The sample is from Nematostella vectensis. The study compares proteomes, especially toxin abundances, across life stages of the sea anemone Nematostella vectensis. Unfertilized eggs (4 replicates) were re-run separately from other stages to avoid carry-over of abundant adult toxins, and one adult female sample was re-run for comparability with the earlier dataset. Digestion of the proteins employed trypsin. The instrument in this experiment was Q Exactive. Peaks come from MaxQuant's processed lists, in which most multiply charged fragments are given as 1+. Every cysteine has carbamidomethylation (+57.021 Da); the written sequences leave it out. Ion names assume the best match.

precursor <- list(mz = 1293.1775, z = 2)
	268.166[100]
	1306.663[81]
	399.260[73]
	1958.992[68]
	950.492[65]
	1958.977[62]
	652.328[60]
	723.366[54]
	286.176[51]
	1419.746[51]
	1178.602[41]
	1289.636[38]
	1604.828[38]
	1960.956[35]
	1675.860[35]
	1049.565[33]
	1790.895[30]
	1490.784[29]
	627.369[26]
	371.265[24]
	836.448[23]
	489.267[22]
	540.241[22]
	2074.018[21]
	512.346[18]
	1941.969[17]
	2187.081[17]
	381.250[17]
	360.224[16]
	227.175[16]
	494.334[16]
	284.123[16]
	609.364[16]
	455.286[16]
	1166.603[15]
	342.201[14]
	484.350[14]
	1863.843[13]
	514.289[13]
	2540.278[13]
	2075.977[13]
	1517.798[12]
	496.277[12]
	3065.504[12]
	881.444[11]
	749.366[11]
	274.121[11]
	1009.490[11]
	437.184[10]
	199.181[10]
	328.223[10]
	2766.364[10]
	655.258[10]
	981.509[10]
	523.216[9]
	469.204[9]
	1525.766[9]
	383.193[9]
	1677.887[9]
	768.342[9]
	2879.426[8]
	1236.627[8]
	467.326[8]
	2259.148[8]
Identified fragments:
360.22,y(3) +NVK
489.27,y(4) +E
652.33,y(5) +Y
723.37,y(6) +A
836.45,y(7) +L
950.49,y(8) +N
1049.57,y(9) +V
1178.60,y(10) +E
1306.66,y(11) +Q
1419.75,y(12) +I
1490.78,y(13) +A
1604.83,y(14) +N
1675.86,y(15) +A
1790.90,y(16) +D
1958.98,y(18) +PA
2074.02,y(19) +D
2187.08,y(20) +L
286.18,b(3) +ATL
399.26,b(4) +L
512.35,b(5) +L
627.37,b(6) +D
1166.60,b(12)
1289.64,y(11)-NH3
1941.97,y(18)-NH3
268.17,b(3)-H2O
381.25,b(4)-H2O
494.33,b(5)-H2O
609.36,b(6)-H2O
371.27,a(4)
484.35,a(5)
199.18,int(LL-CO)
227.18,int(LL)
284.12,int(DPA)
328.22,int(TLL)
342.20,int(LLD)
455.29,int(LLLD)
469.20,int(PADAN)
540.24,int(PADANA)
ID: ATLLLDPADANAIQEVNLAYENVK, probability 99%
Molecular formula: C114H185N29O39
Calculated mass: 2584.3384 Da
Error: +0.8 ppm
Matched intensity: 78%
Bond coverage: 18 of 23
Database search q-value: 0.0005
Taxon: Nematostella vectensis
Precursor neutral mass: 2584.340 Da
Order not fixed by the main ion series: A1-L3, P7-A8, N22-K24